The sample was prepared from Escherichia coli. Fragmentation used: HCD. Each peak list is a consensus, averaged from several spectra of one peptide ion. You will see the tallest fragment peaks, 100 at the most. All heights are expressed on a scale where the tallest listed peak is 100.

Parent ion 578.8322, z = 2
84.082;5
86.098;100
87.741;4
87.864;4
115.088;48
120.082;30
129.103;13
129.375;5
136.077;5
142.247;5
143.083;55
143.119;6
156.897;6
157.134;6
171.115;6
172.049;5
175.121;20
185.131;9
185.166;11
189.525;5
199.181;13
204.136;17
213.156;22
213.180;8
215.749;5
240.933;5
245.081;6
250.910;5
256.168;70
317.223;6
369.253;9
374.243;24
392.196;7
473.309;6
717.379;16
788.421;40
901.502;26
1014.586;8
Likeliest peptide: [Carbamyl]-VLLADEVGLGK
ID confidence: confident
Modified residues: carbamylation on the N-terminus
Calculated monoisotopic mass: 1155.6499 Da
Matched intensity: 74%
Protein: RNA polymerase-associated protein RapA (rapA, P60240)
Protein positions: 173-183
Taxon: Escherichia coli
Peak labels: 84.082 immonium K-NH3; 86.098 immonium L/I; 115.088 a1; 129.103 y1-H2O; 143.083 b1; 143.119 GL-CO internal; 157.134 LA-CO internal; 171.115 GL internal; 185.131 LA internal; 204.136 y2; 245.081 DE internal; 256.168 b2; 317.223 y3; 369.253 b3; 374.243 y4; 473.309 y5; 717.379 y7; 788.421 y8; 901.502 y9; 1014.586 y10